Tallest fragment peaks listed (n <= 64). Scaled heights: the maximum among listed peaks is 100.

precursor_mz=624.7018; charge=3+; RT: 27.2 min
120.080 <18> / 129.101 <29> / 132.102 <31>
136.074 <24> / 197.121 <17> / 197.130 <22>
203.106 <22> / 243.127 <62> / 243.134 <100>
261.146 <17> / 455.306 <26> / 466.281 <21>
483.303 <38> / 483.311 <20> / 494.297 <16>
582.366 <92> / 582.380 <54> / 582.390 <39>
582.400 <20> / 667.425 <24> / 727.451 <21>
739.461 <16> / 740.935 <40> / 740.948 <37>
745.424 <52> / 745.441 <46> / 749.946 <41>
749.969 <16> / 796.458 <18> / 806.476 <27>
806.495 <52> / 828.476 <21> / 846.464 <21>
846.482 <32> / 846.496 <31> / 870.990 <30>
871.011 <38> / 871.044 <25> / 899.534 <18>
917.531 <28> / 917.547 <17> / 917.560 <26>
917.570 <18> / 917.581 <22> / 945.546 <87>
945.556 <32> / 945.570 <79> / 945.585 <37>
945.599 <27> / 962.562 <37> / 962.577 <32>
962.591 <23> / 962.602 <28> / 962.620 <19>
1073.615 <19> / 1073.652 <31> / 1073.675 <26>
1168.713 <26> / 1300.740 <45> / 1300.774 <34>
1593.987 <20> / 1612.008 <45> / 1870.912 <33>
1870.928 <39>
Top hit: VRNLVYTVKINPTLEL (confidence 0.99)
Chemical formula: C86H146N22O24 | Calculated mass: 1871.0880 Da | Mass error: -2.4 ppm | Share of listed intensity explained: 37% | Bonds covered: 10 of 15 | From protein: Macrophage-expressed gene 1 protein (MPEG1, Q2M385) | Protein positions: 152-167 | Precursor neutral mass: 1871.084 Da | Residues the ladder does not order: V1-L4, I10-N11, P12-T13
Peak assignments:
  243.134 y2-H2O
  582.366 b5
  745.441 b6
  749.946 b13++
  740.935 b13-H2O++
  483.303 b4
  871.011 b15++
  1300.774 b11
  846.482 b7
  945.556 b8
  132.102 y1
  1073.652 b9
  806.476 b14++
  1168.713 b10-H2O
  917.560 a8
  455.306 a4
  136.074 immonium Y
  828.476 b7-H2O
  466.281 b4-NH3
  1593.987 b14-H2O
  120.080 b2-NH3++
  261.146 y2

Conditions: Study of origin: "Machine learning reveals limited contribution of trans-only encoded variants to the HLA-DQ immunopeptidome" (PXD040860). The sample material stems from Homo sapiens. Sample conditions: run type: fraction series; strain: IHW09060; material: HLA-homozygous B lymphoblastoid cells; medium: RPMI with 15% fetal bovine serum and sodium pyruvate; extract: HLA-DQ-bound peptides (SPVL3 antibody affinity eluate); fraction: RP-HPLC fraction 24. The peptides under study were measured in the absence of a protease digestion step. MS used: TripleTOF 5600.